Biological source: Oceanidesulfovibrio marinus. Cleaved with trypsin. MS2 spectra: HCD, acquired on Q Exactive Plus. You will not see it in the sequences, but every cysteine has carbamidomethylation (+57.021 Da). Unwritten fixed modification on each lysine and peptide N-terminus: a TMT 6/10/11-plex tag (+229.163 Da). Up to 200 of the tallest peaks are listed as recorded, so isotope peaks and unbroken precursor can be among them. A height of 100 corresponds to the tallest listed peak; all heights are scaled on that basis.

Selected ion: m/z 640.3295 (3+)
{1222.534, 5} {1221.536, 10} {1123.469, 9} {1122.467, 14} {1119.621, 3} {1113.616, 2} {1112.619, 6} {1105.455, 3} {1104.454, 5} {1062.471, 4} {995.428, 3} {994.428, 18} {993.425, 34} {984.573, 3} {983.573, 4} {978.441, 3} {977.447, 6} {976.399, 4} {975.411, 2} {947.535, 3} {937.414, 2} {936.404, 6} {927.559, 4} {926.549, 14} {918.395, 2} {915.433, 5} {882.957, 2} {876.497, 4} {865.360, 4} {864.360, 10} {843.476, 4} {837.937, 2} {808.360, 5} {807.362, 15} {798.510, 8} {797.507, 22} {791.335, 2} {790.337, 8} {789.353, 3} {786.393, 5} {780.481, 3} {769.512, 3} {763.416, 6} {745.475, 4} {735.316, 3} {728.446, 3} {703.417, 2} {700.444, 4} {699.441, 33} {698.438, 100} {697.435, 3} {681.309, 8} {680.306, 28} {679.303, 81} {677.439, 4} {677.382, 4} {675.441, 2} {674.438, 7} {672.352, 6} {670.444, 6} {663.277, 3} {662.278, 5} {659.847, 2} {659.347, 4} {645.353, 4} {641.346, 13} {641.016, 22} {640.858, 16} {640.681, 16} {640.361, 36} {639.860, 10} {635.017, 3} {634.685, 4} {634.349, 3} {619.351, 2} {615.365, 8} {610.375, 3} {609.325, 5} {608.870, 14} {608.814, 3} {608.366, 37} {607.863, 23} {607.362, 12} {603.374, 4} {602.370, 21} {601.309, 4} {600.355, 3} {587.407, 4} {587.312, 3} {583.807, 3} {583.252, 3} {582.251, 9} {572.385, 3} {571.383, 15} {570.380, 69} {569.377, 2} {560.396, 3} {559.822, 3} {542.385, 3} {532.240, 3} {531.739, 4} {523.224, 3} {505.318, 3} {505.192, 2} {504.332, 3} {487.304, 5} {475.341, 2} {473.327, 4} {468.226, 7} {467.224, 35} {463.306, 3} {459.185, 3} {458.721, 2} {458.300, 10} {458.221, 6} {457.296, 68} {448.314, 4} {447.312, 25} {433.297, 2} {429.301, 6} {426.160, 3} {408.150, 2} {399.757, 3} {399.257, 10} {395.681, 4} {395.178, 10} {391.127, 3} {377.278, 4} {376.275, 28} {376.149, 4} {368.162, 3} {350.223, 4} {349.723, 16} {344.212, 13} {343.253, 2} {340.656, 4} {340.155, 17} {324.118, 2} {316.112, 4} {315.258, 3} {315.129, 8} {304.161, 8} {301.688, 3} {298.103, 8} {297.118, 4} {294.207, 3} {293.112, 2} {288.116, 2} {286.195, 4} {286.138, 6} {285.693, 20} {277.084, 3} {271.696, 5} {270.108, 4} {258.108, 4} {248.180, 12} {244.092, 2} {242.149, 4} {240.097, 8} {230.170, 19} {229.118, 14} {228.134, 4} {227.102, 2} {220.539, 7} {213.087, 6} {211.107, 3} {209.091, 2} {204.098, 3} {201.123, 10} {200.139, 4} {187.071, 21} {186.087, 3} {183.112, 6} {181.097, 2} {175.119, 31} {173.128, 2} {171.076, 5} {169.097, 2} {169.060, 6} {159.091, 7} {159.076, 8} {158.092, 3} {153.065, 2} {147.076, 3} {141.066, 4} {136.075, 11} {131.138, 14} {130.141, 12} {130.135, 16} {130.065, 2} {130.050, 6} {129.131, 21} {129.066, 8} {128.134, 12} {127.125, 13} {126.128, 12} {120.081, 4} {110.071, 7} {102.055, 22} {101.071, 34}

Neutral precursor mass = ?
The value is 1917.967 Da, the product of (m/z − 1.00728) and 3.

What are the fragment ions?
y1 175.119, y2 304.161, y3 467.224, y4 582.251, y5 679.303, y5^2 340.155, y6 807.362, y7 936.404, y8 993.425, y9 1122.467, y10 1221.536, b1 344.212, b2 457.296, b3 570.380, b4 698.438, b5 797.507, b6 926.549, b7 983.573, b8 1112.619, y1-NH3 158.092, y5-NH3 662.278, y6-H2O 789.353, y6-NH3 790.337, y6-H2O^2 395.178, y7-H2O 918.395, y8-H2O 975.411, y8-NH3 976.399, y9-H2O 1104.454, b5-NH3 780.481, a2 429.301, a3 542.385, a4 670.444, a5 769.512, internal EG-CO 159.076, internal EG-H2O 169.060, internal EG 187.071, internal QV-CO 200.139, internal VE-CO 201.123, internal VE-H2O 211.107, internal PD 213.087, internal QV 228.134, internal VE 229.118, internal EQ-H2O 240.097, internal LQ 242.149, internal EQ 258.108, internal VEG 286.138, internal YE 293.112, internal GEQ-H2O 297.118, internal EGE-H2O 298.103, internal GEQ 315.129, internal EGE 316.112, internal PDY 376.149, internal PDYE 505.192, imm. Q 101.071, imm. E 102.055, imm. Y 136.075, intact tag 230.170, reporter 126.128, reporter 127.125, reporter 128.134, reporter 129.131, reporter 130.135, reporter 130.141, reporter 131.138, y5^2 isotope 340.656, y6-H2O^2 isotope 395.681, b2 isotope 458.300, y3 isotope 468.226, b3 isotope 571.383, b3 2nd isotope 572.385, y4 isotope 583.252, y5-NH3 isotope 663.277, y5 isotope 680.306, y5 2nd isotope 681.309, b4 isotope 699.441, b4 2nd isotope 700.444, y6-NH3 isotope 791.335, b5 isotope 798.510, y6 isotope 808.360, b6 isotope 927.559, y7 isotope 937.414, b7 isotope 984.573, y8 isotope 994.428, y8 2nd isotope 995.428, y9-H2O isotope 1105.455, b8 isotope 1113.616, y9 isotope 1123.469, y10 isotope 1222.534

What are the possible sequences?
* NLLQVEGEQPDYER (prob. 0.99)